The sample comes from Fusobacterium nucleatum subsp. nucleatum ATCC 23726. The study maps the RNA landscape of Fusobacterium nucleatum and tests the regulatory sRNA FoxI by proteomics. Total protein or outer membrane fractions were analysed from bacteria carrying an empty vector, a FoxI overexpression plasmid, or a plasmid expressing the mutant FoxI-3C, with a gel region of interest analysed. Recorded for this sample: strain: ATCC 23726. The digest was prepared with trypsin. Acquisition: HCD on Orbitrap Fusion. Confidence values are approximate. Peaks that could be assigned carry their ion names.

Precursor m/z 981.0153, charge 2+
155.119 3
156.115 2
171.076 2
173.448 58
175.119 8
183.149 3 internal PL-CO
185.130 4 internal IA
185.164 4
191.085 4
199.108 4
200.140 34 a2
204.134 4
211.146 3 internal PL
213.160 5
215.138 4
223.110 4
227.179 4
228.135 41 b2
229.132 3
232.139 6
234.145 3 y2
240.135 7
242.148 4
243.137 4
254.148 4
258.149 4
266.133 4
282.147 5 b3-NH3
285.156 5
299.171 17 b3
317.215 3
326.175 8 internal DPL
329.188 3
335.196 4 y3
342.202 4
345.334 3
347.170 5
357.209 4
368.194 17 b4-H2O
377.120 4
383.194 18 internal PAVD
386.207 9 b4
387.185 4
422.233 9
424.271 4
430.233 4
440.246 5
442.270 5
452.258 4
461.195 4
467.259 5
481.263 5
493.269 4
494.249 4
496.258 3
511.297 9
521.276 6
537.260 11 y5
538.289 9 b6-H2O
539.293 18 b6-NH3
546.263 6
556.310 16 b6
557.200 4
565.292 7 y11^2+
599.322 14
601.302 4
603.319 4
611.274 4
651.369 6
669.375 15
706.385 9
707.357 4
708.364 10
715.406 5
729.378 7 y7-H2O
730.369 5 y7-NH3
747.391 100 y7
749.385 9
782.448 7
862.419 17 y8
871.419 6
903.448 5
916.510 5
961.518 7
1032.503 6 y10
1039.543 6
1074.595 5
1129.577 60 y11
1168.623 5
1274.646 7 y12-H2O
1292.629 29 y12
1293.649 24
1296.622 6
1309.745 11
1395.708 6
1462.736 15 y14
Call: NIASLGIYPAVDPLDSTSK
ID confidence: near certain, 99%
Next best: nothing close
Elemental formula: C87H141N21O30
Monoisotopic mass: 1960.0153 Da
Precursor error: +0.4 ppm
Intensity explained: 52%
Cleavages seen: 13 of 18
Protein match: ATP synthase subunit beta (atpD, Q8RGE2)
Residues: 325-343
Order not fixed by the main ion series: N1-I2, A10-V11, P13-L14, D15-S16, S18-K19